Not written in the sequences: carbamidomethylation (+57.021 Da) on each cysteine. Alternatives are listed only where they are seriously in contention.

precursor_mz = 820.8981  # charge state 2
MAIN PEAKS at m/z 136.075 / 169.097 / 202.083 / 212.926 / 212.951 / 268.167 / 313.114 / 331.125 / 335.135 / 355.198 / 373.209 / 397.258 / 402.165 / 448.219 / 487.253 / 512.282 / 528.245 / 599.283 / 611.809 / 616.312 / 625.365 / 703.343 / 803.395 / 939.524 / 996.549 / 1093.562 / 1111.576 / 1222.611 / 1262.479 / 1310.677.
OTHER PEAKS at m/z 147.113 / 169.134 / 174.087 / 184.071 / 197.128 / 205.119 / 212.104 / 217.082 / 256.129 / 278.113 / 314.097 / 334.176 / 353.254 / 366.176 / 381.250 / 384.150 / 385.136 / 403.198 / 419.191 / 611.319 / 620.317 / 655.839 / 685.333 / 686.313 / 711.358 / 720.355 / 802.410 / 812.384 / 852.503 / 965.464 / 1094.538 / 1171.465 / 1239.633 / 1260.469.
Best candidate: NSEAQN(deam)GSGGILDHIK 0.99
Modified residues: deamidation on N6; Formula: C67H109N21O27; Precursor error: +0.9 ppm; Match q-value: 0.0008; From protein: Uncharacterized protein LOC100149772 (si:dkey-58f10.13, A0A8M1QVE1); Position in protein: 145-160; Protein's organism: Danio rerio; Observed mass: 1639.782 Da; Order not shown by the fragments: N1-S2, G9-I11, H14-I15
What each peak is: 147.113 y1, 174.087 a2, 184.071 b2-H2O, 202.083 b2, 217.082 int SE, 313.114 b3-H2O, 314.097 b3-NH3, 331.125 b3, 366.176 int LDH, 384.150 b4-H2O, 385.136 b4-NH3, 397.258 y3, 402.165 b4, 512.282 y4, 611.319 y12-H2O^2+, 611.809 y12-NH3^2+, 620.317 y12^2+, 625.365 y5, 655.839 y13^2+, 711.358 y14-H2O^2+, 720.355 y14^2+, 812.384 parent-NH3^2+, 852.503 y8, 939.524 y9, 996.549 y10, 1093.562 y11-H2O, 1094.538 y11-NH3, 1111.576 y11, 1222.611 y12-NH3, 1239.633 y12, 1310.677 y13

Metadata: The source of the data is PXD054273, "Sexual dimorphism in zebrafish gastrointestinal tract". organism=Danio rerio. Experimental condition: material: gastrointestinal tract. The digest was prepared with trypsin. How were the spectra acquired? On Q Exactive HF, using HCD.